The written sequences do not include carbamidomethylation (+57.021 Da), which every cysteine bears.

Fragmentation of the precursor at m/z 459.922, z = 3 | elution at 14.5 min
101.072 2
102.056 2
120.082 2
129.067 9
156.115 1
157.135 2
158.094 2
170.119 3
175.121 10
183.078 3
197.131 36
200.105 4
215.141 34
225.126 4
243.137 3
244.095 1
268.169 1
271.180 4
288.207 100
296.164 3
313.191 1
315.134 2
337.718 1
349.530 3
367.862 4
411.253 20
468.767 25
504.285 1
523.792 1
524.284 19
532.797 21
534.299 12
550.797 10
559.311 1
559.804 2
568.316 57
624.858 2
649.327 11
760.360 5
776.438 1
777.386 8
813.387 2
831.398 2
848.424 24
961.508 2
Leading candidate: EIAQDFK(+42.05)TDLR [90%]
Formula: C61H100N16O20
Calculated monoisotopic mass: 1376.7300 Da
Backbone bonds with an ion: 9 of 10
Source protein: Histone H3 (HHT1, P61830)
Taxon: Saccharomyces cerevisiae
Residues the ladder does not order: T8-D9
Assignments:
| m/z | ion |
|---|---|
| 101.072 | imm. Q |
| 102.056 | a1 |
| 120.082 | imm. F |
| 158.094 | y1-17 |
| 175.121 | y1 |
| 200.105 | internal AQ |
| 215.141 | a2 |
| 225.126 | b2-18 |
| 243.137 | b2 |
| 244.095 | internal QD |
| 271.180 | y2-17 |
| 288.207 | y2 |
| 296.164 | b3-18 |
| 313.191 | internal IAQ |
| 315.134 | internal AQD |
| 337.718 | y5^2 |
| 411.253 | y6^2 |
| 468.767 | y7^2 |
| 504.285 | y4 |
| 523.792 | y8-18^2 |
| 524.284 | y8-17^2 |
| 532.797 | y8^2 |
| 534.299 | internal DFK(+42.05)T |
| 559.311 | y9-18^2 |
| 559.804 | y9-17^2 |
| 568.316 | y9^2 |
| 624.858 | y10^2 |

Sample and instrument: This one is from Saccharomyces cerevisiae. The sample: method: nano C18 LC, Orbitrap Fusion DDA, label-free. Digestion: trypsin. Fragmentation used: HCD.